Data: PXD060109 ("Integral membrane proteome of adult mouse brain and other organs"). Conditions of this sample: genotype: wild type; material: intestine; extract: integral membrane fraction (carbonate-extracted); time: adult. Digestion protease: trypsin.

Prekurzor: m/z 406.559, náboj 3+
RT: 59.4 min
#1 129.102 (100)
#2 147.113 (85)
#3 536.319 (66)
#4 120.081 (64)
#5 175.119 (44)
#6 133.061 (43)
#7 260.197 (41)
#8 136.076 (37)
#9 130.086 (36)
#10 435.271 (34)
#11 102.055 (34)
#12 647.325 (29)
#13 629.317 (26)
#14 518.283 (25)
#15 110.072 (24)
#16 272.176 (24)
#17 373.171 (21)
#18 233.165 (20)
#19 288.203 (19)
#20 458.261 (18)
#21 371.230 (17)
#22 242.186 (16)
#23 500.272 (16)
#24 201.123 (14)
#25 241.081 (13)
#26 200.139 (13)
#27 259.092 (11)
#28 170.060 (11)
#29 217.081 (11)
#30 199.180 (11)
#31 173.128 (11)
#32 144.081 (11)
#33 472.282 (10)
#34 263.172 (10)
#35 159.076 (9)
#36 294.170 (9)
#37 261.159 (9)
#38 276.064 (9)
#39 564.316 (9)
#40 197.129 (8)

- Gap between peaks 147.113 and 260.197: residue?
  A gap of 113.084 fits leucine or isoleucine (L/I), residue mass 113.084.

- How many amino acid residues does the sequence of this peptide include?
  Peptide length = 10 residues.

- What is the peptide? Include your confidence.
  LKSEIEEELK (confident)

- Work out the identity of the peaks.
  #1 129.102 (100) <y_1-H2O>
#2 147.113 (85) <y_1>
#3 536.319 (66) <unassigned>
#4 120.081 (64) <unassigned>
#5 175.119 (44) <unassigned>
#6 133.061 (43) <unassigned>
#7 260.197 (41) <y_2>
#8 136.076 (37) <unassigned>
#9 130.086 (36) <y_1-NH3>
#10 435.271 (34) <unassigned>
#11 102.055 (34) <imm. E>
#12 647.325 (29) <y_5>
#13 629.317 (26) <y_5-H2O>
#14 518.283 (25) <y_4>
#15 110.072 (24) <unassigned>
#16 272.176 (24) <unassigned>
#17 373.171 (21) <unassigned>
#18 233.165 (20) <unassigned>
#19 288.203 (19) <unassigned>
#20 458.261 (18) <b_4>
#21 371.230 (17) <y_3-H2O>
#22 242.186 (16) <b_2>
#23 500.272 (16) <y_4-H2O>
#24 201.123 (14) <unassigned>
#25 241.081 (13) <unassigned>
#26 200.139 (13) <unassigned>
#27 259.092 (11) <unassigned>
#28 170.060 (11) <unassigned>
#29 217.081 (11) <unassigned>
#30 199.180 (11) <unassigned>
#31 173.128 (11) <unassigned>
#32 144.081 (11) <unassigned>
#33 472.282 (10) <unassigned>
#34 263.172 (10) <unassigned>
#35 159.076 (9) <unassigned>
#36 294.170 (9) <unassigned>
#37 261.159 (9) <unassigned>
#38 276.064 (9) <unassigned>
#39 564.316 (9) <unassigned>
#40 197.129 (8) <unassigned>

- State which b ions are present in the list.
  b2 and b4.

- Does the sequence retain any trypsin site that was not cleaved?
  The peptide has 1, after K2.

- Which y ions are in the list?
  y1, y2, y4 and y5.

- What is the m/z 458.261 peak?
  m/z 458.261 is identified as b_4, representing the first 4 residues (LKSE), charge 1+.